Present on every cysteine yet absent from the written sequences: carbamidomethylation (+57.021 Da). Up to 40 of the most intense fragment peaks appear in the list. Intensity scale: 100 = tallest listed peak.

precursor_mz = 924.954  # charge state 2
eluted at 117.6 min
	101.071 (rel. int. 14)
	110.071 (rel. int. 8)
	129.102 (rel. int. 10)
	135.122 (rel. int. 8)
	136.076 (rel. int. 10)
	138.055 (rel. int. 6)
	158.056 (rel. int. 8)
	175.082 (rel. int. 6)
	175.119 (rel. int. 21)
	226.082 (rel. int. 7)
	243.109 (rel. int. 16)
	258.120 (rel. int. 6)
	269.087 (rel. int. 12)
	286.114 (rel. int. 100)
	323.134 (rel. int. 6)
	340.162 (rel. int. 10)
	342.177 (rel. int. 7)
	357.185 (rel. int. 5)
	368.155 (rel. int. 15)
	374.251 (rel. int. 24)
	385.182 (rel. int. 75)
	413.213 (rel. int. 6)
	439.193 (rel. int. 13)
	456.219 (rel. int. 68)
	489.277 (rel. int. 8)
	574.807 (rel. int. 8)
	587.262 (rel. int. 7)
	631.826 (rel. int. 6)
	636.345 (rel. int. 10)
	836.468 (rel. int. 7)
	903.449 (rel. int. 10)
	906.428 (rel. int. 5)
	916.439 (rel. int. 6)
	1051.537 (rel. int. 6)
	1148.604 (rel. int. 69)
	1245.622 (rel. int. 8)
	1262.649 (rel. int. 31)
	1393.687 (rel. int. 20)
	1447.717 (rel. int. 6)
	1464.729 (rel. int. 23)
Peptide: [Carbamyl]-NQVAMNPTNTVFDAKR
Estimated confidence: secure
Modifications: carbamylation on the N-terminus
Molecular formula: C77H125N25O26S
Explained intensity: 81%
Bonds covered: 11 of 15
Source protein: Heat shock cognate 71 kDa protein (HSPA8, P11142)
Position in protein: 57-72
Species: Homo sapiens
Measured neutral mass: 1847.893 Da
Order not fixed by the main ion series: P7-N9, T10-V11, A14-K15
Fragment matches: b2 286.11; b3 385.18; y10 1148.60; b4 456.22; y11 1262.65; y3 374.25; y13 1464.73; y1 175.12; y12 1393.69; b3-NH3 368.16; immonium Q 101.07; b4-NH3 439.19; b2-NH3 269.09; y5 636.35; y11-NH3 1245.62; b1 158.06; y10++ 574.81; y4 489.28; y7 836.47; b5 587.26; prec-NH3++ 916.44; a2 258.12; y11++ 631.83; a3 357.19

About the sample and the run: Source organism: Homo sapiens. Enzyme used for proteolysis: trypsin. The method of fragmentation was HCD.